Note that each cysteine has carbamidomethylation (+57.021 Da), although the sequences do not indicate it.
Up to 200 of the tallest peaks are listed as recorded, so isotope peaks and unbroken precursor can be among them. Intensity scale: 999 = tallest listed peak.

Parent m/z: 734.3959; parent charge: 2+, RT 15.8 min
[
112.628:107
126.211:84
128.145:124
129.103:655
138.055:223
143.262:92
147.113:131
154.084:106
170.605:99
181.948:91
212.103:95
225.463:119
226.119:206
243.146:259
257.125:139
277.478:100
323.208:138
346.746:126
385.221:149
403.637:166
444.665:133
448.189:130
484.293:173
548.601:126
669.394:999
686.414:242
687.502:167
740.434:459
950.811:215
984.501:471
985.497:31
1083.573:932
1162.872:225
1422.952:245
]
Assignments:
129.103,y1-H2O
147.113,y1
243.146,NK internal
257.125,b3
323.208,PPK internal
385.221,b4
484.293,b5
669.394,y6
740.434,y7
984.501,y9
985.497,y9 isotope
1083.573,y10
Sequence: AANKVDEAPPKEAK
Estimated confidence: 90%
Lower-ranked matches: n/a
Elemental formula: C63H106N18O22; Theoretical neutral mass: 1466.7729 Da; Explained intensity: 58%; Bonds covered: 6 of 13; Neutral mass: 1466.777 Da

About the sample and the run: The specimen is from Schistosoma mansoni. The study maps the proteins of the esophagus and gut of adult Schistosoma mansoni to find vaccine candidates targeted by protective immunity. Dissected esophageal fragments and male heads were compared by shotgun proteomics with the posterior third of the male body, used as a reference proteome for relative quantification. Experimental condition: material: esophageal fragment; time: adult, 45 days after mouse infection. For digestion, trypsin was used.